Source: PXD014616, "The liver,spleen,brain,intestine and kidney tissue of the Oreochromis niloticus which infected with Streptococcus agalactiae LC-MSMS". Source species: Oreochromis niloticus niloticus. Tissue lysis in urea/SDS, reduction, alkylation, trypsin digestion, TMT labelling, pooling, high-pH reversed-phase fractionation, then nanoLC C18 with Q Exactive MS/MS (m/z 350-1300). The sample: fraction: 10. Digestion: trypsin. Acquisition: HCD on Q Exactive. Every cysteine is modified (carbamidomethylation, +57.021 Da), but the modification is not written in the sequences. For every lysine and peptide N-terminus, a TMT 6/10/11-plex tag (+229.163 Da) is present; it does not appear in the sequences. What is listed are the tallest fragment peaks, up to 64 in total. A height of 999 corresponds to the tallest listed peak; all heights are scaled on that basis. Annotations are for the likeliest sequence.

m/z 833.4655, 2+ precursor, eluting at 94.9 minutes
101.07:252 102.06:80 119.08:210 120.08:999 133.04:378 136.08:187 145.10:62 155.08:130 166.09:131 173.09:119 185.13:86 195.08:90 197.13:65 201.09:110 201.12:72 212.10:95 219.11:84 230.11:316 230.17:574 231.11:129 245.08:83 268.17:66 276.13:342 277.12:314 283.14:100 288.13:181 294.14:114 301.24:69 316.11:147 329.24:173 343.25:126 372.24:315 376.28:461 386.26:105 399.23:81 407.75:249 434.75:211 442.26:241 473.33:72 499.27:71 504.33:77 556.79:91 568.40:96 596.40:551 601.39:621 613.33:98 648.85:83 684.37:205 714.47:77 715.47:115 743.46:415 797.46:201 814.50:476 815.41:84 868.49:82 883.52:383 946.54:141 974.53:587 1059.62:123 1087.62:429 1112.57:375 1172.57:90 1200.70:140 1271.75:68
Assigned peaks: y1 166.09 | y2 294.14 | b1 329.24 | b2 386.26 | b4 596.40 | b5 743.46 | b6 814.50 | b7 974.53 | b8 1087.62 | b9 1200.70 | y2-H2O 276.13 | y2-NH3 277.12 | a1 301.24 | a4 568.40 | a5 715.47 | a7 946.54 | a8 1059.62 | int GPL 268.17 | Imm-Q 101.07 | Imm-F 120.08 | Imm-C(cam) 133.04 | cleaved tag 230.17
Candidate: VGPLFACLIATQF (very high, 99%)
Mods: only the fixed ones
Elemental formula: C76[13C]4H125N16[15N]O19S
Theoretical neutral mass: 1664.9163 Da
Explained intensity: 50%
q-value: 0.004
Species: Oreochromis niloticus
Observed mass: 1664.916 Da
Termini: one end was not made by the enzyme
Stretches of unproven order: P3-L4, A10-T11